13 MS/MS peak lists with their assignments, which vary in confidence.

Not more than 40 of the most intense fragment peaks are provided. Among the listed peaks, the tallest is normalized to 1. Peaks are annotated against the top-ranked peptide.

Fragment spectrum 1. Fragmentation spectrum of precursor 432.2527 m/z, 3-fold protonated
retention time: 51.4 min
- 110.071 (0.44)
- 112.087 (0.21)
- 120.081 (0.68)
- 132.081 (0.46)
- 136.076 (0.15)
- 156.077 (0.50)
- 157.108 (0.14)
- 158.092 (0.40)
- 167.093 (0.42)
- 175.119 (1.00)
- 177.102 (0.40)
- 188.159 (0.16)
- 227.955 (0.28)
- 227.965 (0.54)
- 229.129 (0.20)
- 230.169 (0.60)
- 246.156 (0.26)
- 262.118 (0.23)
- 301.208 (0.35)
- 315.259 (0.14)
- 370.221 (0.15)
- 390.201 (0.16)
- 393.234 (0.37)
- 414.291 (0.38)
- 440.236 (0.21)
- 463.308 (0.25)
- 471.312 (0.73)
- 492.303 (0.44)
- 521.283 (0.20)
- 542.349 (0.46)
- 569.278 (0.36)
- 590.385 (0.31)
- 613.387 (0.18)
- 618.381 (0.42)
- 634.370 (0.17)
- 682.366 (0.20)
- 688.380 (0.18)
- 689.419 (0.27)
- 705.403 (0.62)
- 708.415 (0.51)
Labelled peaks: 175.119 [y_1 +R], 246.156 [y_2 +A], 440.236 [y_3 +H(+57.02)], 569.278 [y_4 +E], 682.366 [y_5 +L], 301.208 [b_1 +(+229.16)-A], 414.291 [b_2 +L], 542.349 [b_3 +Q], 613.387 [b_4 +A], 157.108 [y_1-18], 158.092 [y_1-17], 229.129 [y_2-17], 110.071 [H immonium], 112.087 [R-17 immonium], 230.169 [cleaved tag]
Hits:
#1 (+229.16)-ALQALEH(+57.02)AR	75%

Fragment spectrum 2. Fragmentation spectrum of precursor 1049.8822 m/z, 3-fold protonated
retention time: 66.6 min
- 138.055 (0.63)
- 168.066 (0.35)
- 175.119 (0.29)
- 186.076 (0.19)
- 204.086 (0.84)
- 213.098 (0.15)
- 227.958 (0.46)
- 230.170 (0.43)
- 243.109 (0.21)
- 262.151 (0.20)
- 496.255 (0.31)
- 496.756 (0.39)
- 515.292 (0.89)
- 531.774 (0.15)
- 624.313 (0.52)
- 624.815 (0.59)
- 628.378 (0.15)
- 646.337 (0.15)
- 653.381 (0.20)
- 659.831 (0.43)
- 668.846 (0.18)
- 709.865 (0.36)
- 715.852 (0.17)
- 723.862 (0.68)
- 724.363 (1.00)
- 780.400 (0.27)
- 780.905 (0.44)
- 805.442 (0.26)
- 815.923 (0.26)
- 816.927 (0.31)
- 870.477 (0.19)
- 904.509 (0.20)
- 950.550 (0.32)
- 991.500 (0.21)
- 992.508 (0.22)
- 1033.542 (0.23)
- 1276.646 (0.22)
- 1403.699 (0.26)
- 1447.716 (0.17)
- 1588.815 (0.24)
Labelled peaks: 175.119 [y_1 +R], 262.151 [y_2 +S], 515.292 [y_5 +PGV], 628.378 [y_6 +L], 870.477 [y_8 +NQ], 1033.542 [y_9 +Y], 1403.699 [y_12 +QNQ], 991.500 [b_6], 496.255 [b_6^2], 531.774 [b_7^2 +A], 624.313 [b_9^2 +AN], 659.831 [b_10^2 +A], 723.862 [b_11^2 +Q], 780.400 [b_12^2 +L], 815.923 [b_13^2 +A], 230.170 [cleaved tag], 496.756 [b_6^2+i], 624.815 [b_9^2+i], 724.363 [b_11^2+i], 780.905 [b_12^2+i], 992.508 [b_6+i]
Hits:
#1 (+229.16)-YRTPEDAANAQLAIQNQYNQLPGVSR at M+1	95%

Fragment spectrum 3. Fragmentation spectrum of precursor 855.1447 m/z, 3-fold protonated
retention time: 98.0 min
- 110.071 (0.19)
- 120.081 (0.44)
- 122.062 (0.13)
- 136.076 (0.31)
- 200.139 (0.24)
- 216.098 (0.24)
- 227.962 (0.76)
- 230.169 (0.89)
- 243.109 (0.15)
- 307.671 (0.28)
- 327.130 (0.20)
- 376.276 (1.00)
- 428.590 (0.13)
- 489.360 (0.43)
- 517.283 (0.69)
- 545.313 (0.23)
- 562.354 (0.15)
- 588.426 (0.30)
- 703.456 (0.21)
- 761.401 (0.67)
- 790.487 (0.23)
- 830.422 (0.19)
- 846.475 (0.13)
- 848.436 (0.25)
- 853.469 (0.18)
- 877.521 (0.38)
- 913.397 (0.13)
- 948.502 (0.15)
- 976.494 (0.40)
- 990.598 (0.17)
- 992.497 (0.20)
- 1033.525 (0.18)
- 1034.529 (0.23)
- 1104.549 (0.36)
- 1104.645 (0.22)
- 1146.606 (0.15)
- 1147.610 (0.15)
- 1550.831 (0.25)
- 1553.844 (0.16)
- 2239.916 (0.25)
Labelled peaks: 376.276 [y_1 +K(+229.16)], 489.360 [y_2 +L], 588.426 [y_3 +V], 703.456 [y_4 +D], 790.487 [y_5 +S], 877.521 [y_6 +S], 990.598 [y_7 +L], 1104.645 [y_8 +N], 517.283 [b_3 +(+229.16)-EGT], 761.401 [b_5 +PF], 848.436 [b_6 +S], 976.494 [b_7 +Q], 1104.549 [b_8 +Q], 830.422 [b_6-18], 948.502 [a_7], 216.098 [int(SQ)], 243.109 [int(QN)], 120.081 [F immonium], 230.169 [cleaved tag]
Hits:
#1 (+229.16)-EGTPFSQQLLQNLSSDVLK(+229.16) at M+1	99%

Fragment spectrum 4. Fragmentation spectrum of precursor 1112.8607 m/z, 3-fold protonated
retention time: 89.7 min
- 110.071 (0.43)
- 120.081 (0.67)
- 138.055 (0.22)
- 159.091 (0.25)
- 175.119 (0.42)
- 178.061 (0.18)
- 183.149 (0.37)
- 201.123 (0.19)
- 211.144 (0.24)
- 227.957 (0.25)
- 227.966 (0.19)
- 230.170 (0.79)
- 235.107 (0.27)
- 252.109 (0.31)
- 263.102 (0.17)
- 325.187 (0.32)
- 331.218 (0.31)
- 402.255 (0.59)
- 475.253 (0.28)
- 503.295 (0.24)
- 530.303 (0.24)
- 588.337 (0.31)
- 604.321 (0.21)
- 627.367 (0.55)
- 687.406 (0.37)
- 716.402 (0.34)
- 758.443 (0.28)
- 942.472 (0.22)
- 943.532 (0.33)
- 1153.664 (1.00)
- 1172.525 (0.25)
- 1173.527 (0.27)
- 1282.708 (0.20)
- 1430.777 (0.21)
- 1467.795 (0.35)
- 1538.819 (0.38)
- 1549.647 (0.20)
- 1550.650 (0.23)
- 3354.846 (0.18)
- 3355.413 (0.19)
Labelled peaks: 175.119 [y_1 +R], 503.295 [y_4 +NTL], 716.402 [y_6 +NV], 943.532 [y_8 +NI], 1153.664 [y_10 +PI], 1282.708 [y_11 +E], 331.218 [b_1 +(+229.16)-T], 402.255 [b_2 +A], 627.367 [b_4 +PQ], 942.472 [b_7 +ADE], 1172.525 [b_9 +DD], 1549.647 [b_12 +FDD], 183.149 [int(PI-28)], 211.144 [int(PI)], 235.107 [int(DF-28)], 263.102 [int(DF)], 325.187 [int(PIN)], 120.081 [F immonium], 230.170 [cleaved tag], 1173.527 [b_9+i], 1550.650 [b_12+i]
Hits:
#1 (+229.16)-TAPQADEDDFDDIEDFEPININVNTLR at M+1	90%

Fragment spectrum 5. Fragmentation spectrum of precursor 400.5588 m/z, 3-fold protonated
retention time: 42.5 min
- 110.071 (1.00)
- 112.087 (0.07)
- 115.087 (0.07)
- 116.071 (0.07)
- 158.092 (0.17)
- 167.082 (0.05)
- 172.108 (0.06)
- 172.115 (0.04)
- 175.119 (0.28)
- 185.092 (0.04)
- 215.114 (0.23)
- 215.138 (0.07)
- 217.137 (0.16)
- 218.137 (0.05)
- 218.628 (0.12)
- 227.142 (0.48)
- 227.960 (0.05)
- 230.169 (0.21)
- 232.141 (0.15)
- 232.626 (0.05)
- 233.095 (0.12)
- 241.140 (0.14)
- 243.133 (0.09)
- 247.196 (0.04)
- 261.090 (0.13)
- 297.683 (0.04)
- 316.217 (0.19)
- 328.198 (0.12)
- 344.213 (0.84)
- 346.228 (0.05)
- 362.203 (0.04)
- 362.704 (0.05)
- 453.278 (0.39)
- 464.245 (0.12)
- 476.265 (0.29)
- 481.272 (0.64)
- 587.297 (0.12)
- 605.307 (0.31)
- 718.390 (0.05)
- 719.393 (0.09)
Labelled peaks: 175.119 [y_1 +R], 232.141 [y_2 +G], 476.265 [y_4 +MI], 605.307 [y_5 +E], 718.390 [y_6 +L], 344.213 [b_1 +(+229.16)-N], 481.272 [b_2 +H], 241.140 [b_2^2], 297.683 [b_3^2 +L], 362.203 [b_4^2 +E], 158.092 [y_1-17], 215.114 [y_2-17], 328.198 [y_3-17], 587.297 [y_5-18], 464.245 [b_2-17], 232.626 [b_2-17^2], 316.217 [a_1], 453.278 [a_2], 215.138 [int(LE-28)], 233.095 [int(EM-28)], 243.133 [int(LE)], 261.090 [int(EM)], 110.071 [H immonium], 112.087 [R-17 immonium], 230.169 [cleaved tag], 362.704 [b_4^2+i], 719.393 [y_6+i]
Hits:
#1 (+229.16)-NHLEMIGR at M+1	99%

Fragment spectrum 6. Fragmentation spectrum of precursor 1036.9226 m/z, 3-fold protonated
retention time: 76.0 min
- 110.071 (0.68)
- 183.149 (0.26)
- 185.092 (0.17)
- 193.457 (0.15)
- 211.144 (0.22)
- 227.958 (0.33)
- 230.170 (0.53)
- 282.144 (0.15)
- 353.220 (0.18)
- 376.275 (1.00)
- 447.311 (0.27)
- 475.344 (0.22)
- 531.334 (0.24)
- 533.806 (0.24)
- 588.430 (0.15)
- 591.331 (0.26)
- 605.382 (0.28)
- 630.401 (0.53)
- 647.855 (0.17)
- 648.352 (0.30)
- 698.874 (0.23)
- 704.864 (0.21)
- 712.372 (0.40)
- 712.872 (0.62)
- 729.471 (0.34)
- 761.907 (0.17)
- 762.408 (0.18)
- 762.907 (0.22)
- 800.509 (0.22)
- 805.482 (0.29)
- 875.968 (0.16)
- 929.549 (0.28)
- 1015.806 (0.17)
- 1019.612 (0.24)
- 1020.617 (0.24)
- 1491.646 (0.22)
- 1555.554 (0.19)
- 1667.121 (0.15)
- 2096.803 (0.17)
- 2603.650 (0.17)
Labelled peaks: 376.275 [y_1 +K(+229.16)], 447.311 [y_2 +A], 605.382 [y_4 +SA], 531.334 [b_3 +(+229.16)-STL], 630.401 [b_4 +V], 729.471 [b_5 +V], 800.509 [b_6 +A], 929.549 [b_7 +E], 533.806 [b_8^2 +H], 647.855 [b_10^2 +NN], 712.372 [b_11^2 +E], 761.907 [b_12^2 +V], 183.149 [int(PI-28)], 211.144 [int(PI)], 110.071 [H immonium], 230.170 [cleaved tag], 648.352 [b_10^2+i], 712.872 [b_11^2+i], 762.408 [b_12^2+i], 762.907 [b_12^2+2i]
Hits:
#1 (+229.16)-STLVVAEHNNEVLNPITLNTISAAK(+229.16) at M+2	65%
#2 (+229.16)-STLVVAEHNNEVLN(+0.98)PITLNTISAAK(+229.16) at M+1	25%
#3 (+229.16)-STLVVAEHN(+0.98)NEVLNPITLNTISAAK(+229.16) at M+1	5%

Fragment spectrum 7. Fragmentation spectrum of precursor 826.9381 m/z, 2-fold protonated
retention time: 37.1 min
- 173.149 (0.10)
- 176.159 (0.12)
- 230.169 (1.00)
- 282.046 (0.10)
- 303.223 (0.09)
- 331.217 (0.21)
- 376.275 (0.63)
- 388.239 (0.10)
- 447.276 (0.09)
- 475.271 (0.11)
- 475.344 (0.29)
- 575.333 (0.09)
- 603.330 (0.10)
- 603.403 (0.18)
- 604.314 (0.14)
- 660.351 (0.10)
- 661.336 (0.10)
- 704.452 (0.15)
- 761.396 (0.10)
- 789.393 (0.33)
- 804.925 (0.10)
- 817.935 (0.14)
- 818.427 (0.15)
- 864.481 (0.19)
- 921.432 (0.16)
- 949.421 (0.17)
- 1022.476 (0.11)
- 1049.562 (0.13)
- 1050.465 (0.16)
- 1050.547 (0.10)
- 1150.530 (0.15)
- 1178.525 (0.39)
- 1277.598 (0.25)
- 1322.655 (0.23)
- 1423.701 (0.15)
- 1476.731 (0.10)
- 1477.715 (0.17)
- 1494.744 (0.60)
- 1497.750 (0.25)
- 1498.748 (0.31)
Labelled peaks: 376.275 [y_1 +K(+229.16)], 475.344 [y_2 +V], 603.403 [y_3 +Q], 704.452 [y_4 +T], 864.481 [y_5 +C(+57.02)], 1049.562 [y_7 +GQ], 1322.655 [y_10 +GSQ(+0.98)], 331.217 [b_1 +(+229.16)-T], 388.239 [b_2 +G], 475.271 [b_3 +S], 604.314 [b_4 +Q(+0.98)], 661.336 [b_5 +G], 789.393 [b_6 +Q], 949.421 [b_7 +C(+57.02)], 1050.465 [b_8 +T], 1178.525 [b_9 +Q], 1277.598 [b_10 +V], 303.223 [a_1], 447.276 [a_3], 761.396 [a_6], 921.432 [a_7], 1022.476 [a_8], 1150.530 [a_9], 817.935 [precursor-18^2], 818.427 [precursor-17^2], 230.169 [cleaved tag]
Hits:
#1 (+229.16)-TGSQ(+0.98)GQC(+57.02)TQVK(+229.16)	50%
#2 (+229.16)-TGSQGQ(+0.98)C(+57.02)TQVK(+229.16)	50%

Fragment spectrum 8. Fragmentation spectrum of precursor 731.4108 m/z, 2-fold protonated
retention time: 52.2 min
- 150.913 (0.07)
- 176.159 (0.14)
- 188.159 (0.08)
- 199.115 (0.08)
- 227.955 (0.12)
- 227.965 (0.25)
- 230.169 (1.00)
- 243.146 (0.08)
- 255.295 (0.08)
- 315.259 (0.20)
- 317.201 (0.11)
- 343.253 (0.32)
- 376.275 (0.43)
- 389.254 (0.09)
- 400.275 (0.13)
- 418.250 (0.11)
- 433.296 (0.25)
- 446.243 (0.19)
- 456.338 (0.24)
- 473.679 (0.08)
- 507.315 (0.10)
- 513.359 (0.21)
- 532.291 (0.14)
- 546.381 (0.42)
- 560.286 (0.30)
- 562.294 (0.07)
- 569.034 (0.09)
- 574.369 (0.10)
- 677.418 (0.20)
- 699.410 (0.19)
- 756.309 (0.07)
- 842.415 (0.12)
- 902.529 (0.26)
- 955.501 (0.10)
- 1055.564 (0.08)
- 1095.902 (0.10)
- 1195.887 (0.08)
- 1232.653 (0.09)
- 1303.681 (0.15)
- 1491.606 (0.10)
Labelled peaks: 376.275 [y_1 +K(+229.16)], 507.315 [y_2 +M], 677.418 [y_4 +GL], 902.529 [y_6 +PQ], 317.201 [b_1 +(+229.16)-S], 446.243 [b_2 +Q(+0.98)], 560.286 [b_3 +N], 842.415 [b_6 +PQG], 955.501 [b_7 +L], 418.250 [a_2], 532.291 [a_3], 230.169 [cleaved tag]
Hits:
#1 (+229.16)-SQ(+0.98)NPQGLMK(+229.16)	98%

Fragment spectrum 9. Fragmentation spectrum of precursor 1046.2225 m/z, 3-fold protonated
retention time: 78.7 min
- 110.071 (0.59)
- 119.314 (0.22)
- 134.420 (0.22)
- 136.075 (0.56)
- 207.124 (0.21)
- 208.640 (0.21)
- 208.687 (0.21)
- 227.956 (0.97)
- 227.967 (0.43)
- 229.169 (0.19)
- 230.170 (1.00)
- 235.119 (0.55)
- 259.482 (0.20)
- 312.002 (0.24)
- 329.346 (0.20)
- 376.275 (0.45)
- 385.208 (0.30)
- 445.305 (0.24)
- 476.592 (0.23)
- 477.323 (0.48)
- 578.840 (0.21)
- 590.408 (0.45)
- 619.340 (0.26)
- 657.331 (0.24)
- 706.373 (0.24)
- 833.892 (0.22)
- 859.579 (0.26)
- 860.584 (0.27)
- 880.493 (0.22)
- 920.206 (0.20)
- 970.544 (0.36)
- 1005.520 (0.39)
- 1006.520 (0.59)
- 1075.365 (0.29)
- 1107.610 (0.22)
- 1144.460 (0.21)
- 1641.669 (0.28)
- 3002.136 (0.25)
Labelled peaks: 376.275 [y_1 +K(+229.16)], 477.323 [y_2 +T], 590.408 [y_3 +L], 859.579 [y_6 +GIV], 619.340 [b_3 +(+229.16)-FNQ], 706.373 [b_4 +S], 1005.520 [b_7 +LAD], 385.208 [int(DGIV)], 110.071 [H immonium], 136.075 [Y immonium], 230.170 [cleaved tag], 860.584 [y_6+i], 1006.520 [b_7+i]
Hits:
#1 (+229.16)-FNQSLADYSSN(+0.98)ENPHIIDGIVLTK(+229.16) at M+2	45%
#2 (+229.16)-FNQSLADYSSNEN(+0.98)PHIIDGIVLTK(+229.16) at M+2	30%
#3 (+229.16)-FNQSLADYSSNENPHIIDGIVLTK(+229.16) at M+3	15%

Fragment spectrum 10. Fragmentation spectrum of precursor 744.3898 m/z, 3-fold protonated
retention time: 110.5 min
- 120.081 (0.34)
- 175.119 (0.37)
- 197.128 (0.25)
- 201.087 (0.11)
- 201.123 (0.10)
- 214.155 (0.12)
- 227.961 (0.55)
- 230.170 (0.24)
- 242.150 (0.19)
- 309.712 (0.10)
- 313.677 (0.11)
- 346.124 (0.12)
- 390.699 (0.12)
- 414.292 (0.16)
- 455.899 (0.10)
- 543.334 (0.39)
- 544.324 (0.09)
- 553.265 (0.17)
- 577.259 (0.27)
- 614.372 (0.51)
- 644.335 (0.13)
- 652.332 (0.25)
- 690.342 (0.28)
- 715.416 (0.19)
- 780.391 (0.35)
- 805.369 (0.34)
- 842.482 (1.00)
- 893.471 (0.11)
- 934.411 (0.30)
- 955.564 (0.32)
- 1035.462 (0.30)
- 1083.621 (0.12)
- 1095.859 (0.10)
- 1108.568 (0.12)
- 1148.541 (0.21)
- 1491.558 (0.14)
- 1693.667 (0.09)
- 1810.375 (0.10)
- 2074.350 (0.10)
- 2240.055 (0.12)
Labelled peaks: 175.119 [y_1 +R], 577.259 [y_5], 690.342 [y_6 +L], 805.369 [y_7 +D], 934.411 [y_8 +E], 1035.462 [y_9 +T], 1148.541 [y_10 +L], 414.292 [b_2 +(+229.16)-AL], 543.334 [b_3 +E], 614.372 [b_4 +A], 842.482 [b_6 +EV], 955.564 [b_7 +L], 1083.621 [b_8 +Q], 201.087 [int(EA)], 214.155 [int(LQ-28)], 242.150 [int(LQ)], 346.124 [int(TED)], 230.170 [cleaved tag]
Hits:
#1 (+229.16)-ALEAEVLQLTEDLAS(+27.99)SER	45%
#2 (+229.16)-ALEAEVLQLTEDLASS(+27.99)ER	45%

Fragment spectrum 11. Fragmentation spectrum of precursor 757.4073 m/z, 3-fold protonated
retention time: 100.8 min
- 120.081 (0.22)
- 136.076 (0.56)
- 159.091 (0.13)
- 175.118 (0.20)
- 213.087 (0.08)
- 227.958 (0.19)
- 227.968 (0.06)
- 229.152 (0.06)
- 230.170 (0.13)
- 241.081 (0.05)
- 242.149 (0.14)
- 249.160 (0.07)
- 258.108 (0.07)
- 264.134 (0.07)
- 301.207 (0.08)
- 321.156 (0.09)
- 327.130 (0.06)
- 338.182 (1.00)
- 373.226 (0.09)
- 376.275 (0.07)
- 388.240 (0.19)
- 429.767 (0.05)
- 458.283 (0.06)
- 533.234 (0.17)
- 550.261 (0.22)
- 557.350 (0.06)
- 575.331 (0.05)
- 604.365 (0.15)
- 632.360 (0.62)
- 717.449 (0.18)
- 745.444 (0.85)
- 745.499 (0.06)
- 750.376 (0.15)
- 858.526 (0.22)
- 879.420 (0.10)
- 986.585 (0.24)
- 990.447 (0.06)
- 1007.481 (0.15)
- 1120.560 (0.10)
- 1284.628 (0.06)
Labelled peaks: 175.118 [y_1 +R], 338.182 [y_2 +Y], 550.261 [y_4 +PD], 750.376 [y_6 +SI], 879.420 [y_7 +E], 1007.481 [y_8 +Q], 1120.560 [y_9 +I], 301.207 [b_1 +(+229.16)-A], 388.240 [b_2 +S], 632.360 [b_4 +PF], 745.444 [b_5 +L], 858.526 [b_6 +L], 986.585 [b_7 +Q], 321.156 [y_2-17], 533.234 [y_4-17], 990.447 [y_8-17], 604.365 [a_4], 717.449 [a_5], 213.087 [int(PD)], 242.149 [int(LQ)], 258.108 [int(QE)], 120.081 [F immonium], 136.076 [Y immonium], 230.170 [cleaved tag]
Hits:
#1 (+229.16)-ASPFLLQYIQESIPDYR at M+1	99%

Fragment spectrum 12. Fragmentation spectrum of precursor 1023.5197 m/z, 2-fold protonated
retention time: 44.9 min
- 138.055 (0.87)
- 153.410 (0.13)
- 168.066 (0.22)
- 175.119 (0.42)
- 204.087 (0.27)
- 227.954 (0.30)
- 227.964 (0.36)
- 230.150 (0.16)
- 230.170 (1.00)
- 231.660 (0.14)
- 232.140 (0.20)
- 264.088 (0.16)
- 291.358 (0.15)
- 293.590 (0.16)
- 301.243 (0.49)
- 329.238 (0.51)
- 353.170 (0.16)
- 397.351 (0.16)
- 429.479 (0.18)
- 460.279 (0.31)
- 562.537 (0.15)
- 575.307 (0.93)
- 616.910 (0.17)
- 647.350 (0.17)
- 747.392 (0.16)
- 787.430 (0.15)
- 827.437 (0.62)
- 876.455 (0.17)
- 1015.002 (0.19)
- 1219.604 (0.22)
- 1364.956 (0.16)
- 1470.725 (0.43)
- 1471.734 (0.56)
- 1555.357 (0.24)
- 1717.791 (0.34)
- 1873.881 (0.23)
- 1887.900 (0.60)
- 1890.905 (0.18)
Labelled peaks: 175.119 [y_1 +R], 232.140 [y_2 +G], 827.437 [y_8], 1470.725 [y_14], 329.238 [b_1 +(+229.16)-V], 460.279 [b_2 +M], 575.307 [b_3 +D], 747.392 [b_5 +AT], 301.243 [a_1], 230.170 [cleaved tag], 1471.734 [y_14+i]
Hits:
#1 (+229.16)-VMDATQSQQPSPQSVGR at M+1	90%

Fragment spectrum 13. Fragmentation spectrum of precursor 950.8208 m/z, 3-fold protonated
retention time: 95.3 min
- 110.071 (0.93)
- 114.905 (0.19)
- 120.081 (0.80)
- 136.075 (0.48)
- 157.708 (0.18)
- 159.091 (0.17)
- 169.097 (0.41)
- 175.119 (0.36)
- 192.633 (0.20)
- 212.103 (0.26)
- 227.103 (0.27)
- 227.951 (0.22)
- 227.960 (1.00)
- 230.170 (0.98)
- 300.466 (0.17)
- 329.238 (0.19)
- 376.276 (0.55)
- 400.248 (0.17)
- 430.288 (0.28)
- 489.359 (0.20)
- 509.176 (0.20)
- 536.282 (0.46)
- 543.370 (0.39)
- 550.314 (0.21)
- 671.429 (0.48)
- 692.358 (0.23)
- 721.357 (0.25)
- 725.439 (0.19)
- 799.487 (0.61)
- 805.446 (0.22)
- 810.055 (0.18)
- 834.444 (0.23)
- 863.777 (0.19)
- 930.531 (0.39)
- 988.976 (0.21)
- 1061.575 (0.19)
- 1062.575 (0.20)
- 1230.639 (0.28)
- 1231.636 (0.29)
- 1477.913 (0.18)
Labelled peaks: 175.119 [y_1 +R], 536.282 [y_4 +PYT], 721.357 [y_6 +NA], 834.444 [y_7 +L], 1061.575 [y_9 +NL], 430.288 [b_2 +(+229.16)-SL], 543.370 [b_3 +L], 671.429 [b_4 +Q], 799.487 [b_5 +Q], 930.531 [b_6 +M], 1230.639 [b_9 +ADN], 136.075 [Y immonium], 230.170 [cleaved tag], 1062.575 [y_9+i], 1231.636 [b_9+i]
Hits:
#1 (+229.16)-SLLQQMADNPAMMQNLLNAPYTR at M+1	95%

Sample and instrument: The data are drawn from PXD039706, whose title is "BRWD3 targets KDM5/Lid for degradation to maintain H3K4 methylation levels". Organism(s): Drosophila melanogaster. Sample details: material: embryos; time: 18-24 h after egg laying; extract: anti-HA immunoprecipitation; mixed conditions: BRWD3-HA IP and Oregon-R control IP, 3 replicates each. Protease used: trypsin. The fragmentation method was HCD, and the measurements were made on Orbitrap Fusion.